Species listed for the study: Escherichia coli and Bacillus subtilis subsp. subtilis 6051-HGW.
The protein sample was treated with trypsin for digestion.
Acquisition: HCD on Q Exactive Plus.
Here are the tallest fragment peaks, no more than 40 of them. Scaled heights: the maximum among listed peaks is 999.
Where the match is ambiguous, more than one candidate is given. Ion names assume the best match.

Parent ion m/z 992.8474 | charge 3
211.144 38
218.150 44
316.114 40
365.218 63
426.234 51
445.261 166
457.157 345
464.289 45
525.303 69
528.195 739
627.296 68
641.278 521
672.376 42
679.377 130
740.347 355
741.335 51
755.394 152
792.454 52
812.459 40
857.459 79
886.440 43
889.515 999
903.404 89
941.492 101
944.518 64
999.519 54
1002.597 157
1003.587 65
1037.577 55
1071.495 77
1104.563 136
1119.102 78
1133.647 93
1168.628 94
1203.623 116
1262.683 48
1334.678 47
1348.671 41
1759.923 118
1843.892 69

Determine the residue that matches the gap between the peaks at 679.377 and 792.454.
Here the gap is 113.077, a match for leucine or isoleucine (L/I) with its residue mass of 113.084.

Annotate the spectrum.
y2 (218.150), y3 (365.218), y4 (464.289), y6 (679.377), y7 (792.454), y8 (889.515), y8++ (445.261), y9 (1002.597), y10 (1133.647), y11 (1262.683), y16 (1759.923), y17++ (944.518), y19++ (1037.577), y20++ (1119.102), y21++ (1168.628), b4 (457.157), b5 (528.195), b6 (641.278), b7 (740.347), b8 (903.404), b17 (1843.892), b10-H2O (1071.495), int(PL) (211.144), int(EDA) (316.114), int(PLSQ) (426.234), int(PLSQV) (525.303), int(PLTDAE) (627.296), int(PLSQVF) (672.376)

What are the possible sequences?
{"[Gln->pyro-Glu]-QTEDAIVYSVKPLTDAEMLPLSQVFAK": "confident, 99%"}

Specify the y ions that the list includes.
y2, y3, y4, y6, y7, y8, y9, y10, y11, y16, y17, y19, y20 and y21.

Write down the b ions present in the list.
b4, b5, b6, b7, b8 and b17.

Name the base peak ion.
Identity of m/z 889.515: y8 - the last 8 residues (PLSQVFAK), charge 1+.